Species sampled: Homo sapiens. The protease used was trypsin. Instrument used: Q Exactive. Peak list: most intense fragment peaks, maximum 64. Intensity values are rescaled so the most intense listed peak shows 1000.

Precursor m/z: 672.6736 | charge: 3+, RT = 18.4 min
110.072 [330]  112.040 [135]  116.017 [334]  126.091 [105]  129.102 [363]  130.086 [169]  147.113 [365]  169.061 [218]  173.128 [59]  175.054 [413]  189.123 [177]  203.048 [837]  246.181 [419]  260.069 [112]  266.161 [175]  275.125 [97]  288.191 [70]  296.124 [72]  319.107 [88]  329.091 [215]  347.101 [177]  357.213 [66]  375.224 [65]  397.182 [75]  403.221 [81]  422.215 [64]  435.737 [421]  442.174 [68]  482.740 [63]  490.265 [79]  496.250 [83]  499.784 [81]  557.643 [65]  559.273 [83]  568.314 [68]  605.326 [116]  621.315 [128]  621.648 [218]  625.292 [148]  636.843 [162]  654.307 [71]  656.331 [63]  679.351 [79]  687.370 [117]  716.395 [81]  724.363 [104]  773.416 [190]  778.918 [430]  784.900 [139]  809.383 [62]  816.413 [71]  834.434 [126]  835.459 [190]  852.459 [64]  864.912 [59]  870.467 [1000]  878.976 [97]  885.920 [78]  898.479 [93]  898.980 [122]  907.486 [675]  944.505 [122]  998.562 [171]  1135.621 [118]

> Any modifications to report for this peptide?
Yes. On the peptide: acetylation on the N-terminus and carbamidomethylation on C1.

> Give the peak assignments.
147.113 [y1] | 246.181 [y2] | 375.224 [y3] | 716.395 [y7] | 773.416 [y8] | 870.467 [y9] | 435.737 [y9++] | 998.562 [y10] | 499.784 [y10++] | 1135.621 [y11] | 568.314 [y11++] | 636.843 [y12++] | 778.918 [y15++] | 835.459 [y16++] | 878.976 [y17++] | 907.486 [y18++] | 605.326 [y18+++] | 203.048 [b1] | 260.069 [b2] | 347.101 [b3] | 885.920 [b17++] | 129.102 [y1-H2O] | 130.086 [y1-NH3] | 357.213 [y3-H2O] | 852.459 [y9-H2O] | 898.479 [y18-H2O++] | 898.980 [y18-NH3++] | 329.091 [b3-H2O] | 442.174 [b4-H2O] | 175.054 [a1] | 319.107 [a3] | 266.161 [HK internal] | 275.125 [HH internal] | 397.182 [PGGGQ internal] | 403.221 [HHK internal] | 422.215 [GNIH internal] | 496.250 [PGGGQV internal] | 110.072 [immonium H]

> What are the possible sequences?
[Acetyl]-C[Carbamidomethyl]GSLGNIHHKPGGGQVEVK
Chance of being right: 90%
Could also be: n/a